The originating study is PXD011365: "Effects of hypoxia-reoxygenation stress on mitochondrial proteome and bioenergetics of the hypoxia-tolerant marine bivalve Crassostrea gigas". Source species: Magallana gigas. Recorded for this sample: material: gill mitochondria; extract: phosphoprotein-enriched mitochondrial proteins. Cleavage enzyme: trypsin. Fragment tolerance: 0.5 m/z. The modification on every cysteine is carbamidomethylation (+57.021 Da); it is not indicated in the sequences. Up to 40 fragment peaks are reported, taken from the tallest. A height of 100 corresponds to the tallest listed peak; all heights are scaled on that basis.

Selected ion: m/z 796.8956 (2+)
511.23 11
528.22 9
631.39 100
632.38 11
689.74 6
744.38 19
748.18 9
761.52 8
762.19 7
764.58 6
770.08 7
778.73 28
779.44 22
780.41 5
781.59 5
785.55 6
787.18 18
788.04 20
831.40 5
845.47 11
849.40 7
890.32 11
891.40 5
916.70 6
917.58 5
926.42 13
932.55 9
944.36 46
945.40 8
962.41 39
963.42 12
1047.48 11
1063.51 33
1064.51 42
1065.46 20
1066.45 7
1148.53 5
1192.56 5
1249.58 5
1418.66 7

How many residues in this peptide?
It has 14 residues.

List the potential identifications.
- DVETTDSTLPM[+15.9949]VLR [confident]

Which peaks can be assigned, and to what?
mz,ion
631.39,y(5)
744.38,y(6)
845.47,y(7)
932.55,y(8)
1047.48,y(9)
1148.53,y(10)
1249.58,y(11)
689.74,y(12)(2+)
748.18,b(7)
849.40,b(8)
962.41,b(9)
1418.66,b(13)
528.22,b(5)-18
831.40,b(8)-18
944.36,b(9)-18
788.04,p-18(2+)
632.38,y(5)+i
945.40,b(9)-18+i
963.42,b(9)+i

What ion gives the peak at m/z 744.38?
The ion at m/z 744.38 is y(6), corresponding to the last 6 residues (LPMVLR), charge 1+.